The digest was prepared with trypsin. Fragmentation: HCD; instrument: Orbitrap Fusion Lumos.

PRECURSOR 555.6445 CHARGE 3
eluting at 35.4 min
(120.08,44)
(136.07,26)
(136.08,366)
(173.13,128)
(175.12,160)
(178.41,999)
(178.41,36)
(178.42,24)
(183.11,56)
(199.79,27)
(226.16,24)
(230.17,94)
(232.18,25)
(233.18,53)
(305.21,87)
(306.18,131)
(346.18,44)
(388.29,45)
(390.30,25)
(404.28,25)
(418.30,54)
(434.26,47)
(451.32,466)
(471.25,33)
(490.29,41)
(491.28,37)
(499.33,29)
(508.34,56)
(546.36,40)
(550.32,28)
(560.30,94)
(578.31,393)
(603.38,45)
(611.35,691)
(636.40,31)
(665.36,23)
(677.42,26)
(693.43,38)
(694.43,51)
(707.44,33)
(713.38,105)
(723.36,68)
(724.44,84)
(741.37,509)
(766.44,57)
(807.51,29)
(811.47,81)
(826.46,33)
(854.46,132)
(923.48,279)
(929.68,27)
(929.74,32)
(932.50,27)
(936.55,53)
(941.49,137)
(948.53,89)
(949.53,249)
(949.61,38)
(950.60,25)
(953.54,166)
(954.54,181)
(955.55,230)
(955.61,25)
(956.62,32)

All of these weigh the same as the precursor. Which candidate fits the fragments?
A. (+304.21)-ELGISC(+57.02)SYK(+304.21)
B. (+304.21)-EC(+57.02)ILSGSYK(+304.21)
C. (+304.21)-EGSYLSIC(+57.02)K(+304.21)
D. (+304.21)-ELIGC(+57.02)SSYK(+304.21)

Choice C, (+304.21)-EGSYLSIC(+57.02)K(+304.21).

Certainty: 99%
Fragment annotation: 611.35 y2, 741.37 b4, 451.32 y1, 578.31 b3, 136.08 imm Y, 923.48 b6-H2O, 941.49 b6, 854.46 b5, 306.18 y2++, 713.38 a4, 560.30 b3-H2O, 305.21 cleaved tag, 724.44 y3, 811.47 y4, 723.36 b4-H2O, 434.26 b1, 491.28 b2, 826.46 a5, 550.32 a3, 226.16 y1++